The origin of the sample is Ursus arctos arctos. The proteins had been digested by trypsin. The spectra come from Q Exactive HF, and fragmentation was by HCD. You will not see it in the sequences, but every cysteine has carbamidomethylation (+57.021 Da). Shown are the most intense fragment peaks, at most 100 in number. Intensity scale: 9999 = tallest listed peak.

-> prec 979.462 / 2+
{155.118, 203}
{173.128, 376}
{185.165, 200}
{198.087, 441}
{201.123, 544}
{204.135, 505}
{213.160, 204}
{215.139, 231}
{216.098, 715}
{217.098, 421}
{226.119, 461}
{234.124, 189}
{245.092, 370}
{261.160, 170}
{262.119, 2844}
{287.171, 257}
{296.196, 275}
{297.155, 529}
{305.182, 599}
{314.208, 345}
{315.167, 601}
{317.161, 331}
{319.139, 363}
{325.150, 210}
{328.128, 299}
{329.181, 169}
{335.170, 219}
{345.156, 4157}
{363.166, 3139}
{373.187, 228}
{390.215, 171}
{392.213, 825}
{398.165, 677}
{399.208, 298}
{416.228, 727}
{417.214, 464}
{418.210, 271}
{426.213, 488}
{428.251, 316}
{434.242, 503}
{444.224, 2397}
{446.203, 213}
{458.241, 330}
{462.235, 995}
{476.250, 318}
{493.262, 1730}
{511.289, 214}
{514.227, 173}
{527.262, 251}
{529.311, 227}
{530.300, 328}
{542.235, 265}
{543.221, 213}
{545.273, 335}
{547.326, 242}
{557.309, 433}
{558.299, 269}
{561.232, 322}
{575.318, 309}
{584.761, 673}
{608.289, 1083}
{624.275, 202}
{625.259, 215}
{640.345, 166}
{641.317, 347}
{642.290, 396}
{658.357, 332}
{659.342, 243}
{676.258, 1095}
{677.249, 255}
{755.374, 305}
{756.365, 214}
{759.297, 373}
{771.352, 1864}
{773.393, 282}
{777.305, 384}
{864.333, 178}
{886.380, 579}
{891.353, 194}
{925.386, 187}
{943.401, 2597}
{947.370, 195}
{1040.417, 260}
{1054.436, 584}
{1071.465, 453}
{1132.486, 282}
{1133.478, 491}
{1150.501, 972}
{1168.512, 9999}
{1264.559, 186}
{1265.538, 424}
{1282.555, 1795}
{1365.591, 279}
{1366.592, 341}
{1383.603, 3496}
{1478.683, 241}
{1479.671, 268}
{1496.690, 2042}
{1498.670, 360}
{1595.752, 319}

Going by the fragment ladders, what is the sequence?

Neutral mass 1956.909 Da (precursor m/z 979.462, 2+).

y series from the C-terminal end, starting value H2O + H+ (19.018):
y2 204.135: +185.117 = a gap that fits G + K (order open)
y3 305.182: +101.047 = T
y4 392.213: +87.031 = S
y5 493.262: +101.049 = T
y6 608.289: +115.027 = D
y7 771.352: +163.063 = Y
y8 886.380: +115.028 = D
y9 943.401: +57.021 = G
y10 1071.465: +128.064 = Q
y11 1168.512: +97.047 = P
y12 1282.555: +114.043 = N
y13 1383.603: +101.048 = T
y14 1496.690: +113.087 = L/I
y15 1595.752: +99.062 = V
Difference between MH+ and the last y ion: 362.16 = a gap that this step does not resolve

b-ion series, N-terminus onward, starting at 1.007 (a proton):
b2 262.119: +261.112 = a gap that fits F + N (order open)
b3 363.166: +101.047 = T
b4 462.235: +99.069 = V
b5 575.318: +113.083 = L/I

Together the steps give {261.112}TVLTNPQGDYDTST{185.117}, with each open stretch written as its mass. Read L as L or I.

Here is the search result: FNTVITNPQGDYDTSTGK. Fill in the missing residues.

Gap 261.112 -> FN (261.111)
Gap 185.117 -> GK (185.116)
Its calculated mass is 1956.907 Da, and the precursor gives 1956.909.

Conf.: 99%
Explained peaks:
173.128 → internal-TV-CO
185.165 → internal-VI-CO
198.087 → internal-NT-H2O
201.123 → internal-TV
204.135 → y2+
213.160 → internal-VI
215.139 → internal-IT
216.098 → internal-NT
226.119 → internal-PQ
234.124 → a2+
245.092 → b2-NH3+
262.119 → b2+
287.171 → y3-H2O+
296.196 → internal-TVI-H2O
297.155 → internal-NTV-H2O
305.182 → y3+
314.208 → internal-TVI
315.167 → internal-NTV
329.181 → internal-ITN
335.170 → a3+
345.156 → b3-H2O+
363.166 → b3+
392.213 → y4+
398.165 → internal-PQGD
428.251 → internal-NTVI
434.242 → a4+
444.224 → b4-H2O+
462.235 → b4+
493.262 → y5+
547.326 → a5+
557.309 → b5-H2O+
561.232 → internal-PQGDY
575.318 → b5+
584.761 → y11++
608.289 → y6+
658.357 → b6-H2O+
659.342 → b6-NH3+
676.258 → internal-PQGDYD
771.352 → y7+
886.380 → y8+
925.386 → y9-H2O+
943.401 → y9+
1054.436 → y10-NH3+
1071.465 → y10+
1150.501 → y11-H2O+
1168.512 → y11+
1265.538 → y12-NH3+
1282.555 → y12+
1365.591 → y13-H2O+
1366.592 → y13-H2O+ iso1
1383.603 → y13+
1478.683 → y14-H2O+
1479.671 → y14-NH3+
1496.690 → y14+
1595.752 → y15+